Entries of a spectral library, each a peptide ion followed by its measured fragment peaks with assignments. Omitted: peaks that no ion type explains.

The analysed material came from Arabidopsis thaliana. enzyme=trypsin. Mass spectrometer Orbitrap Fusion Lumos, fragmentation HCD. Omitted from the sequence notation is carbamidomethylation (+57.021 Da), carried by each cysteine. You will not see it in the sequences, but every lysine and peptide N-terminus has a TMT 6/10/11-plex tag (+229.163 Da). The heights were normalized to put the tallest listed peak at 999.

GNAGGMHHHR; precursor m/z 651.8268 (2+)
110.071 999 imm(H)
112.087 39 imm(R-NH3)
157.109 34 y1-H2O
158.093 100 y1-NH3
175.119 736 y1
230.171 384 tag ion
247.131 141 HH-CO internal
259.197 76 a1
275.126 342 HH internal
287.192 155 b1
294.168 41 y2-H2O
295.152 318 y2-NH3
312.179 293 y2
373.241 137 a2
401.236 219 b2
427.712 111 b7^2+
432.211 228 y3-NH3
444.278 149 a3
449.238 212 y3
472.273 129 b3
496.241 102 b8^2+
529.294 118 b4
558.321 62 a5
564.772 78 b9^2+
569.271 84 y4-NH3
586.314 489 b5
642.821 69 parent-H2O^2+
643.315 244 parent-NH3^2+
689.362 448 a6
700.307 60 y5-NH3
717.356 865 b6
774.359 49 y6
814.354 45 y7-NH3
826.421 540 a7
831.380 146 y7
854.416 858 b7
902.417 133 y8
963.479 242 a8
991.471 199 b8
999.434 71 y9-NH3
1016.459 68 y9
Confidence: 0.99

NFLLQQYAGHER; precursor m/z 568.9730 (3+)
110.071 44 imm(H)
120.081 82 imm(F)
136.076 194 imm(Y)
175.119 190 y1
195.088 34 GH internal
221.114 38 y3^2+
230.170 114 tag ion
242.150 54 LQ internal
249.625 46 y4^2+
257.125 30 QQ internal
285.144 44 y5^2+
304.162 54 y2
344.214 155 b1
395.168 34 AGHE internal
421.700 48 y7-H2O^2+
422.196 54 y7-NH3^2+
429.189 23 YAGH internal
441.221 39 y3
463.288 93 a2
481.216 51 y4-NH3
485.730 63 y8-H2O^2+
486.225 44 y8-NH3^2+
491.283 819 b2
498.243 298 y4
552.252 33 y5-NH3
576.373 68 a3
604.367 999 b3
689.456 46 a4
715.318 28 y6-NH3
717.451 500 b4
732.344 476 y6
817.515 35 a5
842.391 39 y7-H2O
843.378 145 y7-NH3
845.510 204 b5
860.403 335 y7
956.545 45 b6-NH3
971.436 154 y8-NH3
973.568 77 b6
988.461 121 y8
Confidence: 0.99

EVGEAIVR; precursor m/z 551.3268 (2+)
112.087 55 imm(R-NH3)
158.092 148 y1-NH3
175.119 745 y1
230.170 472 tag ion
257.161 141 y2-NH3
331.218 125 a1
359.213 299 b1
430.289 78 a2
458.281 124 b2
458.310 304 y4
515.305 92 b3
542.324 89 parent-H2O^2+
644.350 403 b4
687.391 67 a5
715.384 999 b5
743.444 304 y7
800.473 73 a6
828.468 623 b6
Confidence: 0.99

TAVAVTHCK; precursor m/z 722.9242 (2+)
110.071 61 imm(H)
230.170 999 tag ion
239.114 33 TH internal
298.097 27 HC internal
303.223 185 a1
331.219 348 b1
374.260 149 a2
376.277 354 y1
384.245 54 b2-H2O
402.256 626 b2
473.330 170 a3
501.324 598 b3
536.307 688 y2
544.367 47 a4
572.362 737 b4
643.435 58 a5
653.417 23 b5-H2O
671.430 457 b5
673.367 440 y3
713.917 134 parent-H2O^2+
714.414 176 parent-NH3^2+
744.483 27 a6
754.467 120 b6-H2O
756.406 24 y4-H2O
772.478 374 b6
774.414 581 y4
873.483 254 y5
881.542 82 a7
891.525 55 b7-H2O
909.537 117 b7
944.519 406 y6
1041.568 30 a8
1043.588 162 y7
1069.567 42 b8
1070.571 56 b8 iso1
1114.623 185 y8
Confidence: 0.99

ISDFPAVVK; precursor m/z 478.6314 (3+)
120.081 233 imm(F)
141.102 65 PA-CO internal
169.097 93 PA internal
230.170 415 tag ion
238.176 14 y2^2+
268.166 29 PAV internal
315.260 72 a1
343.255 131 b1
359.251 15 y1-NH3
371.757 19 y5^2+
376.276 720 y1
430.286 22 b2
475.345 869 y2
527.304 40 b3-H2O
545.314 853 b3
574.413 378 y3
645.450 256 y4
664.387 102 a4
692.382 999 b4
742.502 25 y5
789.435 96 b5
832.477 94 a6
860.472 376 b6
959.537 47 b7
Confidence: 0.99